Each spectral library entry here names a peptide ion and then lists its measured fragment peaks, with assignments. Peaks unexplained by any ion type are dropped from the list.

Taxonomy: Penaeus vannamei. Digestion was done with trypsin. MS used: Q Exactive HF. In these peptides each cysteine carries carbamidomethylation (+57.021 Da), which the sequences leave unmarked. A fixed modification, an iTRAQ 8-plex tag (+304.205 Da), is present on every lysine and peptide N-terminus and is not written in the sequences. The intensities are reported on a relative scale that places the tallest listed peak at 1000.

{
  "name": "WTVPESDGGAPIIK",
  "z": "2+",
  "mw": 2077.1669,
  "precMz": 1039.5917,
  "peaks": [[159.091, 50, "Imm-W"], [183.149, 110, "PI-CO internal"], [211.143, 98, "PI internal"], [227.102, 75, "PE internal"], [314.135, 45, "PES internal"], [324.226, 63, "PII internal"], [413.205, 58, "VPES internal"], [429.157, 78, "PESD internal"], [451.314, 1000, "y(1)+"], [463.294, 257, "a(1)+"], [491.289, 623, "b(1)+"], [543.205, 46, "PESDGG internal"], [564.404, 308, "y(2)+"], [574.325, 474, "b(2)-H2O+"], [592.336, 618, "b(2)+"], [663.409, 230, "a(3)+"], [673.394, 435, "b(3)-H2O+"], [691.405, 848, "b(3)+"], [774.536, 608, "y(4)+"], [845.572, 65, "y(5)+"], [917.502, 59, "b(5)+"], [959.622, 231, "y(7)+"], [1031.084, 39, "prec-NH3++"], [1119.556, 126, "b(7)+"], [1161.686, 52, "y(9)+"], [1233.617, 48, "b(9)+"], [1304.639, 184, "b(10)+"], [1369.753, 41, "y(11)-H2O+"], [1387.765, 511, "y(11)+"], [1486.844, 65, "y(12)+"], [1514.797, 43, "b(12)+"], [1515.794, 45, "b(12)+ isotope"], [1587.903, 82, "y(13)+"]]
}
Probability: 99%

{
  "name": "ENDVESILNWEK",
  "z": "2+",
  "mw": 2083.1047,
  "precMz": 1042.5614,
  "peaks": [[102.055, 107, "Imm-E"], [159.092, 406, "Imm-W"], [406.259, 74, "a(1)+"], [434.252, 656, "b(1)+"], [451.315, 1000, "y(1)+"], [548.299, 183, "b(2)+"], [562.347, 70, "y(2)-H2O+"], [580.358, 262, "y(2)+"], [663.322, 851, "b(3)+"], [734.398, 74, "a(4)+"], [762.393, 288, "b(4)+"], [766.437, 257, "y(3)+"], [863.455, 67, "y(4)-NH3+"], [880.483, 224, "y(4)+"], [891.436, 376, "b(5)+"], [960.453, 213, "b(6)-H2O+"], [961.440, 136, "b(6)-NH3+"], [978.469, 276, "b(6)+"], [993.570, 180, "y(5)+"], [1033.561, 101, "prec-H2O++"], [1034.046, 197, "prec-NH3++"], [1063.555, 93, "a(7)+"], [1073.543, 246, "b(7)-H2O+"], [1091.549, 299, "b(7)+"], [1193.688, 90, "y(7)+"], [1204.642, 192, "b(8)+"], [1318.678, 248, "b(9)+"], [1322.713, 74, "y(8)+"], [1504.759, 72, "b(10)+"], [1633.818, 88, "b(11)+"], [1650.859, 96, "y(11)+"]]
}
Probability: 99%